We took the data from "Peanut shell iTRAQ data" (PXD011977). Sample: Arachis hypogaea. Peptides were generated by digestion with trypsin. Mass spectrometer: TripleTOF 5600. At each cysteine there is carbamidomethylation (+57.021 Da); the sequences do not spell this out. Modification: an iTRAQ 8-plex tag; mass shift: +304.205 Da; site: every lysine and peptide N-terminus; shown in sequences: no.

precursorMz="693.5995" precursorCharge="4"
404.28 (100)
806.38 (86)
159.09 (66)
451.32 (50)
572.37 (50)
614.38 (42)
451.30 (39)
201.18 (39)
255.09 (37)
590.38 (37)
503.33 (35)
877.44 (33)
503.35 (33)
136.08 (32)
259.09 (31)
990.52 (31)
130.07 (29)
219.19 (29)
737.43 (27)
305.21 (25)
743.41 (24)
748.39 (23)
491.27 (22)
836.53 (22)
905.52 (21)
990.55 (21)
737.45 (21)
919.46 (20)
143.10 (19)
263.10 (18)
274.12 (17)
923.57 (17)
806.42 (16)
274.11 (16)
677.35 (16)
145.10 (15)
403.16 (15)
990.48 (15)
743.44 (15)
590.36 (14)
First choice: VVSFVSWELFDEQSAEYK, 0.99
Mods: only the fixed ones
Molecular formula: C115[13C]14H191N27[15N]2O38
Monoisotopic mass: 2770.4315 Da
Precursor error: -22.6 ppm
Bonds covered: 9 of 17
Neutral mass: 2770.369 Da
Labelled peaks:
404.28 (100) b1
806.38 (86) none
159.09 (66) immonium W
451.32 (50) y1
572.37 (50) b3-H2O
614.38 (42) y2
451.30 (39) none
201.18 (39) none
255.09 (37) none
590.38 (37) b3
503.33 (35) none
877.44 (33) none
503.35 (33) b2
136.08 (32) immonium Y
259.09 (31) none
990.52 (31) none
130.07 (29) none
219.19 (29) none
737.43 (27) none
305.21 (25) tag ion
743.41 (24) y3
748.39 (23) none
491.27 (22) none
836.53 (22) b5
905.52 (21) none
990.55 (21) none
737.45 (21) b4
919.46 (20) none
143.10 (19) none
263.10 (18) internal FD
274.12 (17) none
923.57 (17) b6
806.42 (16) none
274.11 (16) none
677.35 (16) none
145.10 (15) none
403.16 (15) none
990.48 (15) none
743.44 (15) none
590.36 (14) none